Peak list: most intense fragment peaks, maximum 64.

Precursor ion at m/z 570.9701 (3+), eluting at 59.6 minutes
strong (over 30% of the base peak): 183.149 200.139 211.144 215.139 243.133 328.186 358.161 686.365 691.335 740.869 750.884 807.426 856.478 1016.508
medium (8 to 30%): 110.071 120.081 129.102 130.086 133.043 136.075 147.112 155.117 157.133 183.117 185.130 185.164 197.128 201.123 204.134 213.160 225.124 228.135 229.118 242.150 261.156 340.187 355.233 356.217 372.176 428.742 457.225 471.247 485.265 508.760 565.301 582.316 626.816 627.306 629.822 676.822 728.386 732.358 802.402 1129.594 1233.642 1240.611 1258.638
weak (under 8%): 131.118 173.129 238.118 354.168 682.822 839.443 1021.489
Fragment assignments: y1-H2O 129.10, y1-NH3 130.09, imm. C(cam) 133.04, y1 147.11, a2 183.15, y2 204.13, b2 211.14, internal LE-CO 215.14, internal LE-H2O 225.12, internal LE 243.13, y3 261.16, b3 340.19, internal ELE-H2O 354.17, internal LEL 356.22, internal ELE 372.18, y8^2+ 428.74, y9^2+ 508.76, y10^2+ 565.30, b5 582.32, y11^2+ 629.82, y12^2+ 686.37, y13^2+ 750.88, y14^2+ 807.43, y8 856.48, y9 1016.51, y10 1129.59, y11 1258.64
Candidate: PLELELC(+57.02)PGRWVGGK
Assignment confidence: 0.99
Mods: carbamidomethylation on C7 | Chemical formula: C77H123N21O21S | Calculated mass: 1709.8923 Da | Precursor error: -2.2 ppm | Cleavages seen: 10 of 14 | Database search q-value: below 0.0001 | Protein: N-acetylneuraminate-9-phosphate synthase (Nans, Q99J77)

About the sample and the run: The study covers Homo sapiens and Mus musculus. Sample details: strain: C57BL/6; material: cerebellum; genotype: Sacs knockout; extract: whole tissue lysate (8 M urea); method: Orbitrap Exploris 480. Protein digestion was performed with trypsin. The spectra were recorded with HCD fragmentation.